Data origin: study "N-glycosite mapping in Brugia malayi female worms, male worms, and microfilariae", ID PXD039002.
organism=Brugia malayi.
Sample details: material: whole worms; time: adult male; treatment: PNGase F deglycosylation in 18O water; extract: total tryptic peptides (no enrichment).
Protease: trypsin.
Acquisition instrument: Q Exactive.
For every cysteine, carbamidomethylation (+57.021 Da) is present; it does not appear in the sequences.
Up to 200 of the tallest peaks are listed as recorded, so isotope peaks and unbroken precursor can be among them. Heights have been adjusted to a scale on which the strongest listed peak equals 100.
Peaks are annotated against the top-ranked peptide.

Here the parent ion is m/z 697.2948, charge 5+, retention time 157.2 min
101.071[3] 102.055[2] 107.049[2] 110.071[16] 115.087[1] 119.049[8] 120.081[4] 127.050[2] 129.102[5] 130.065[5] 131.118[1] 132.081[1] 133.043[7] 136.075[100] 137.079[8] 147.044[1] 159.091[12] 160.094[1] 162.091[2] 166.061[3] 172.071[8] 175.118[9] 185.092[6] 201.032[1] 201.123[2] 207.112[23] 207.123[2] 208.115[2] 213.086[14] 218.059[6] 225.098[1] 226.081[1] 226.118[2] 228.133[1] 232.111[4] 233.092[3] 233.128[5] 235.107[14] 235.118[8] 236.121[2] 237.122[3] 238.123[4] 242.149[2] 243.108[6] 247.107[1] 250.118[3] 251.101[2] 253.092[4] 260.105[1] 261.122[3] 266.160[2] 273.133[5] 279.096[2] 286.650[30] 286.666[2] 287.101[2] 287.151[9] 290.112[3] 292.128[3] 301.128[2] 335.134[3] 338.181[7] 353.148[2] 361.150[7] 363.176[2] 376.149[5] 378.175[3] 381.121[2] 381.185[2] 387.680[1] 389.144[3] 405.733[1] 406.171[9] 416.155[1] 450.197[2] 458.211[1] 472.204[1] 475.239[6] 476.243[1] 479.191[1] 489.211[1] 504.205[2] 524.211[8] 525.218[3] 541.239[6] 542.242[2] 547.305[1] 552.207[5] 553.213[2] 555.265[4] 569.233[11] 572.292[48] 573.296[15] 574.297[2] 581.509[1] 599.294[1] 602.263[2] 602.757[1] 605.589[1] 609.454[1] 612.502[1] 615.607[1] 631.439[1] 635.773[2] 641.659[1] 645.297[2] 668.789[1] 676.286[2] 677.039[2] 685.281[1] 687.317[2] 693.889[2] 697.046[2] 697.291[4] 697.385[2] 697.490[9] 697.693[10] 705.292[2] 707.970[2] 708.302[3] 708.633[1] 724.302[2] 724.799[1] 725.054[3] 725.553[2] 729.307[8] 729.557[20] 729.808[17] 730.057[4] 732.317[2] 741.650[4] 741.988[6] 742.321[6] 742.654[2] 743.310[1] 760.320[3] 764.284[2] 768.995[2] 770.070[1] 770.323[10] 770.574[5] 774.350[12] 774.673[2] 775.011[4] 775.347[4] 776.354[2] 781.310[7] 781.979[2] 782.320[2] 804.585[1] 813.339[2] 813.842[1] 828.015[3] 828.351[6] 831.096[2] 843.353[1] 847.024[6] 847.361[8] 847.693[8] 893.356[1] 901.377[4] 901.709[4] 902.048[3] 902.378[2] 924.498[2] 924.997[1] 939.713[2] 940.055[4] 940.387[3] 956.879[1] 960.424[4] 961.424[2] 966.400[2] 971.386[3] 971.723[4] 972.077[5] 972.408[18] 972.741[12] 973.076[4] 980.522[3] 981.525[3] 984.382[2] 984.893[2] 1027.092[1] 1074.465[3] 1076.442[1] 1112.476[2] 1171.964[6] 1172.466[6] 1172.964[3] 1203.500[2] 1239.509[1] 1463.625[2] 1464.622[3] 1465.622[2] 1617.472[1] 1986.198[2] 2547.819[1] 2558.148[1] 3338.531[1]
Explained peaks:
ion	m/z
Y immonium	136.075
y(4)	572.292
y(4)++	286.650
a(2)	207.112
y(23)+++ isotope	972.408
H immonium	110.071
y(4) isotope	573.296
int. PD	213.086
b(2)	235.107
W immonium	159.091
y(23)+++ 2nd isotope	972.741
y(6)	774.350
b(5)	569.233
precursor^5 2nd isotope	697.693
b(4)	406.171
y(1)	175.118
precursor^5 isotope	697.490
y(4)++ isotope	287.151
y(20)+++ 2nd isotope	847.693
int. CVTY	524.211
y(20)+++ isotope	847.361
int. PH	235.118
Y immonium isotope	137.079
int. GN	172.071
y(2)	338.181
int. CVT	361.150
b(7)	781.310
C(cam) immonium	133.043
a(5)	541.239
y(17)+++ 2nd isotope	742.321
int. PD-CO	185.092
y(3)	475.239
y(17)+++ isotope	741.988
y(19)+++ isotope	828.351
int. GC	218.059
y(20)+++	847.024
int. AGN	243.108
b(5)-NH3	552.207
y(23)+++	972.077
int. YPD	376.149
int. NW-CO	273.133
int. YP-CO	233.128
y(18)+++ isotope	775.011
y(7)	960.424
int. CV-CO	232.111
y(4)-NH3	555.265
y(3)++	238.123
y(22)+++ isotope	940.055
int. DH	253.092
y(18)+++ 2nd isotope	775.347
y(17)+++	741.650
precursor^5	697.291
y(23)+++ 3rd isotope	973.076
y(21)+++	901.377
y(21)+++ isotope	901.709
y(8)	1074.465
int. GNY	335.134
a(4)	378.175
y(22)+++ 2nd isotope	940.387
y(19)+++	828.015
y(16)+++ isotope	708.302
b(4)-NH3	389.144
int. CVTY isotope	525.218
b(3)	292.128
int. YP	261.122
y(21)+++ 2nd isotope	902.048
y(18)+++	774.673
int. DY-CO	251.101
int. DY	279.096
precursor-NH3^5	693.889
int. HK	266.160
y(9)	1203.500
y(11)++	732.317
int. NW	301.128
y(5)	687.317
a(2) isotope	208.115
y(21)+++ 3rd isotope	902.378
int. PH-CO	207.123
y(4) 2nd isotope	574.297
int. YGC	381.121
b(7) isotope	782.320
y(16)+++	707.970
y(22)+++	939.713
int. VT	201.123
y(7) isotope	961.424
a(5) isotope	542.242
int. DHK	381.185
y(11)	1463.625
b(5)-NH3 isotope	553.213
y(9)++	602.263
b(7)-NH3	764.284
y(17)+++ 3rd isotope	742.654
E immonium	102.055
int. PYEN	504.205
int. PH isotope	236.121
y(7)-NH3++	472.204
y(16)+++ 2nd isotope	708.633
int. CV	260.105
y(3)-NH3	458.211
int. DH-CO	225.098
W immonium isotope	160.094
y(3) isotope	476.243
int. YDH	416.155
y(6)++	387.680
Proposed peptides: {"YAGNYPDYGCVTYDHKDPYENWSDPHYR": "confident, 99%"}
Molecular formula: C157H204N40O50S
Bonds covered: 21 of 27
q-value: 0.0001
Organism: Brugia malayi